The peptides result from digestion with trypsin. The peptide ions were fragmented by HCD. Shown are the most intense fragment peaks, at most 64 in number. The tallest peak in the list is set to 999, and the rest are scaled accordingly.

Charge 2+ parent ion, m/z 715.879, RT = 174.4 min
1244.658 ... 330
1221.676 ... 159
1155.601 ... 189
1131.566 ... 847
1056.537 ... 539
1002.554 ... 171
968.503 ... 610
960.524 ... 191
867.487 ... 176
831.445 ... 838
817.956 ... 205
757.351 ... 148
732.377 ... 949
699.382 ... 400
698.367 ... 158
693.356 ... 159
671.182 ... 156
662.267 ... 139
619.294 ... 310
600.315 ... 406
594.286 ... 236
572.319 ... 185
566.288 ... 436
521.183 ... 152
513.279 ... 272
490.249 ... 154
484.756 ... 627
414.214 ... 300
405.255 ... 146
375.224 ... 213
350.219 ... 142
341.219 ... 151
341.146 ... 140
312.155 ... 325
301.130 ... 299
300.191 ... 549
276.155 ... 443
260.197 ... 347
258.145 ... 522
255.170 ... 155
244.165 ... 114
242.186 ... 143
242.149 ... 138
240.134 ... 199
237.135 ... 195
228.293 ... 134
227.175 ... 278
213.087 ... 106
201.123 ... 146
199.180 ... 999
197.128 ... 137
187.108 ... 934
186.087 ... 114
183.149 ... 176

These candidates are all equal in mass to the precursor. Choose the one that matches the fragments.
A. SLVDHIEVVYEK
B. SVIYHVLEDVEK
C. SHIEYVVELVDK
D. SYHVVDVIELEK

B fits best. The number of matched b and y ions is 6 for A, 17 for B, 0 for C and 2 for D.

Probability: 99%
Peak annotations: 187.108 b2, 237.135 internal HV, 258.145 y2-H2O, 276.155 y2, 300.191 b3, 301.130 internal YH, 350.219 internal HVL, 375.224 y3, 414.214 internal IYH, 484.756 y8^2+, 490.249 y4, 513.279 internal VIYH, 566.288 y9^2+, 572.319 a5, 600.315 b5, 619.294 y5, 699.382 b6, 732.377 y6, 831.445 y7, 968.503 y8, 1056.537 b9, 1131.566 y9, 1155.601 b10, 1244.658 y10